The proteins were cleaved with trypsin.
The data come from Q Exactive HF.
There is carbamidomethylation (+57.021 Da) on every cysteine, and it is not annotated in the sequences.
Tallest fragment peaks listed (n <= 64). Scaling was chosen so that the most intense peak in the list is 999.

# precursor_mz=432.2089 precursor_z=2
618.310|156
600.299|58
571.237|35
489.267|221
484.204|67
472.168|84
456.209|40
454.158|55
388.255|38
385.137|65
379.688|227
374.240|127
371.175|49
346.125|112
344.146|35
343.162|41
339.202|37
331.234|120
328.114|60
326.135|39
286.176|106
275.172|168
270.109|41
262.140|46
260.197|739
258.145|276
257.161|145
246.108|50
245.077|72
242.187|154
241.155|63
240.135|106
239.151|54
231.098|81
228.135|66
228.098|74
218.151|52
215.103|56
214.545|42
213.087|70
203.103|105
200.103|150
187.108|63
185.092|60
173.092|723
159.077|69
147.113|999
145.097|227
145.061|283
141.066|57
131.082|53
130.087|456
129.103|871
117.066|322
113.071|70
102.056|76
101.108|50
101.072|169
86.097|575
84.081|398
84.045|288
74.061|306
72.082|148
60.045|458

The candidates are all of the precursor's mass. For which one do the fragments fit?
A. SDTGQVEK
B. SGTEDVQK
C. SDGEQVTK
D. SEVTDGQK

B, namely SGTEDVQK. The counts of b and y ions that match are 1 for A, 7 for B, 1 for C and 2 for D.

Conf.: 99%
Marked peaks:
mz,ion
60.045,a1
72.082,imm V
74.061,imm T
84.045,imm E-H2O
84.081,imm K-NH3
101.072,imm Q
101.108,imm K
102.056,imm E
117.066,a2
129.103,y1-H2O
130.087,y1-NH3
145.061,b2
147.113,y1
228.098,b3-H2O
246.108,b3
257.161,y2-H2O
258.145,y2-NH3
275.172,y2
326.135,internal EDV-H2O
328.114,internal TED-H2O
343.162,internal DVQ
344.146,internal EDV
346.125,internal TED
374.240,y3
379.688,y7-H2O^2
472.168,b5-H2O
489.267,y4
571.237,b6-H2O
600.299,y5-H2O
618.310,y5